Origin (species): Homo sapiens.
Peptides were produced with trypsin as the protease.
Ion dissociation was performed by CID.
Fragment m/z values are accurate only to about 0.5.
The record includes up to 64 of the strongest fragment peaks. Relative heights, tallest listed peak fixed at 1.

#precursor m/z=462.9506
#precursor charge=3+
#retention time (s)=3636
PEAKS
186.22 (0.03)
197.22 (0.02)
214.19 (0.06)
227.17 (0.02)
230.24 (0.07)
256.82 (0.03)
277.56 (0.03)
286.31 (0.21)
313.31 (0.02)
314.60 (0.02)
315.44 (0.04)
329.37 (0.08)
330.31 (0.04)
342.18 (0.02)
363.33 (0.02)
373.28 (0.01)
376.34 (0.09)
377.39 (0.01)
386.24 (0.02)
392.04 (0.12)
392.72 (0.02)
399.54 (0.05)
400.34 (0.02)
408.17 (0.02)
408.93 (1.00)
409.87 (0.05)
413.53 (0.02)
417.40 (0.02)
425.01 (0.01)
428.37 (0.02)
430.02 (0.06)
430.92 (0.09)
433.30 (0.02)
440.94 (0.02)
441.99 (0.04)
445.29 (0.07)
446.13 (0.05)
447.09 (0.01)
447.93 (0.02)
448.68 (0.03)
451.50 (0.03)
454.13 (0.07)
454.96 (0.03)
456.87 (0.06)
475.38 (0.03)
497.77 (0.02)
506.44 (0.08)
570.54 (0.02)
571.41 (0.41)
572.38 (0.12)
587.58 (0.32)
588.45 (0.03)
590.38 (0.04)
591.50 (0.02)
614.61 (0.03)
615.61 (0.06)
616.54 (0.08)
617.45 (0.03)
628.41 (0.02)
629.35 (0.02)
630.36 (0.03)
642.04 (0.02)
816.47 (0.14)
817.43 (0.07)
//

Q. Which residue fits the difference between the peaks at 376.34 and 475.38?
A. Difference 99.04, in line with valine (V) (residue mass 99.07).

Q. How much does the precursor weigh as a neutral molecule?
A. 1385.830 Da = 3 × (m/z − 1.00728).

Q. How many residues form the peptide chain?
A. 8 residues long.

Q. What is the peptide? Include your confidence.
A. {"NVK[TMT6plex]PEDVK[TMT6plex]": 0.95}

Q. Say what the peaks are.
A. 376.34 is y1, 475.38 is y2, 590.38 is y3, 816.47 is y5, 408.93 is y5 2+, 587.58 is y6 2+, 392.04 is y6 3+, 214.19 is b2, 571.41 is b3, 286.31 is b3 2+, 506.44 is b7 2+, 186.22 is a2, 377.39 is y1 13C, 591.50 is y3 13C, 817.43 is y5 13C

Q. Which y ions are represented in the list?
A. y1, y2, y3, y5 and y6.

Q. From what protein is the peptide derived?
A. Mitochondrial-processing peptidase subunit alpha (PMPCA, Q10713), residues 471 to 478.